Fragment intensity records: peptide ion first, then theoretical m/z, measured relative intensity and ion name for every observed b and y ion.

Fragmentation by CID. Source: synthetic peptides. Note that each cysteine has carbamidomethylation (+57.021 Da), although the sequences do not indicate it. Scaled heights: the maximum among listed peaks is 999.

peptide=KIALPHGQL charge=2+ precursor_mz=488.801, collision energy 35
242.186 (rel. 100) <b2>,
260.160 (rel. 20) <y2>,
313.223 (rel. 70) <b3>,
317.182 (rel. 80) <y3>,
330.713 (rel. 20) <b6^2>,
359.224 (rel. 20) <b7^2>,
368.211 (rel. 10) <y7^2>,
423.253 (rel. 849) <b8^2>,
424.753 (rel. 60) <y8^2>,
426.307 (rel. 639) <b4>,
454.241 (rel. 80) <y4>,
523.360 (rel. 30) <b5>,
551.294 (rel. 999) <y5>,
660.419 (rel. 280) <b6>,
664.378 (rel. 190) <y6>,
717.441 (rel. 120) <b7>,
735.415 (rel. 649) <y7>,
845.499 (rel. 10) <b8>,
848.499 (rel. 519) <y8>

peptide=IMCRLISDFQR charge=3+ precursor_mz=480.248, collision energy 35
175.119 (rel. 10) <y1>,
245.132 (rel. 60) <b2>,
303.178 (rel. 20) <y2>,
326.656 (rel. 40) <y5^2>,
337.677 (rel. 60) <b5^2>,
394.219 (rel. 240) <b6^2>,
437.736 (rel. 30) <b7^2>,
450.246 (rel. 70) <y3>,
495.249 (rel. 30) <b8^2>,
517.791 (rel. 50) <y8^2>,
561.264 (rel. 20) <b4>,
565.273 (rel. 50) <y4>,
597.806 (rel. 999) <y9^2>,
632.812 (rel. 20) <b10^2>,
652.305 (rel. 340) <y5>,
663.326 (rel. 390) <y10^2>,
674.348 (rel. 80) <b5>,
765.389 (rel. 20) <y6>,
787.432 (rel. 30) <b6>

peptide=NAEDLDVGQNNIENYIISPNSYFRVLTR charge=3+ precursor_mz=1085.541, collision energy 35
430.157 (rel. 20) <b4>,
477.780 (rel. 20) <y7^2>,
543.241 (rel. 20) <b5>,
626.844 (rel. 160) <y10^2>,
644.420 (rel. 10) <y5>,
658.268 (rel. 40) <b6>,
670.359 (rel. 519) <y11^2>,
726.902 (rel. 120) <y12^2>,
757.336 (rel. 70) <b7>,
783.444 (rel. 110) <y13^2>,
814.358 (rel. 20) <b8>,
864.975 (rel. 40) <y14^2>,
921.997 (rel. 40) <y15^2>,
942.416 (rel. 30) <b9>,
986.518 (rel. 90) <y16^2>,
1041.584 (rel. 10) <y8>,
1043.060 (rel. 30) <y17^2>,
1056.459 (rel. 40) <b10>,
1100.081 (rel. 80) <y18^2>,
1157.103 (rel. 190) <y19^2>,
1221.132 (rel. 20) <y20^2>,
1249.643 (rel. 999) <y21^2>,
1252.680 (rel. 20) <y10>,
1283.586 (rel. 20) <b12>,
1299.177 (rel. 340) <y22^2>,
1339.712 (rel. 10) <y11>,
1412.629 (rel. 10) <b13>,
1413.233 (rel. 100) <y24^2>,
1526.672 (rel. 20) <b14>,
1535.267 (rel. 40) <y26^2>,
1540.752 (rel. 10) <b27^2>,
1689.735 (rel. 10) <b15>,
1915.903 (rel. 30) <b17>